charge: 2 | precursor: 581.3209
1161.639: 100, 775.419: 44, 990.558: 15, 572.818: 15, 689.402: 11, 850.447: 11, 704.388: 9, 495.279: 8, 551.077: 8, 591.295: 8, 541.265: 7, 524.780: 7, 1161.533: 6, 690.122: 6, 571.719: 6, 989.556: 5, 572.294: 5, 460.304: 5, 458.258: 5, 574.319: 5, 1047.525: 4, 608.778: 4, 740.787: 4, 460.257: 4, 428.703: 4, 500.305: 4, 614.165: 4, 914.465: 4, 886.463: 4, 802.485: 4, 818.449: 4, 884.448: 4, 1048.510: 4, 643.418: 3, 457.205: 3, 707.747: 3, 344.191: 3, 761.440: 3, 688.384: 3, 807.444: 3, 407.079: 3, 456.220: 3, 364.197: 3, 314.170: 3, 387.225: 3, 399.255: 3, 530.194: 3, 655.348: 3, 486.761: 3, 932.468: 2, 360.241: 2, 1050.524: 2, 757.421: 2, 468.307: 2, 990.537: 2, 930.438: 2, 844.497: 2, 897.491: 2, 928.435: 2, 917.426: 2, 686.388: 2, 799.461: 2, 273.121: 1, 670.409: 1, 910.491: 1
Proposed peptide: TAK(+86.04)ALVEDTK
ID confidence: 0.90
Modifications: hydroxyisobutyrylation on K3
Molecular formula: C50H88N12O19
Theoretical neutral mass: 1160.6289 Da
Protein match: Talin-2 (Tln2, Q71LX4)
Organism: Mus musculus
Annotated peaks:
- precursor, 1161.639
- y7, 775.419
- precursor-NH3²⁺, 572.818
- y6, 704.388
- y8²⁺, 495.279
- y5, 591.295
- y8, 989.556
- b4, 458.258
- b8, 914.465
- b3, 387.225
- y8-NH3²⁺, 486.761
- y7-H2O, 757.421
- b7, 799.461
- b6, 670.409

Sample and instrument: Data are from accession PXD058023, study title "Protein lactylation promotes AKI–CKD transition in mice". Sample origin: Mus musculus. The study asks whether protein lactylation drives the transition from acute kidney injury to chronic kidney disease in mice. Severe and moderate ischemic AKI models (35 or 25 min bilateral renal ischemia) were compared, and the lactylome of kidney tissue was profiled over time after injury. Recorded for this sample: material: kidney. The proteins were cleaved with trypsin. MS instrument: timsTOF Pro. Where isotope peaks gave a fragment's charge, it was converted to its singly charged m/z.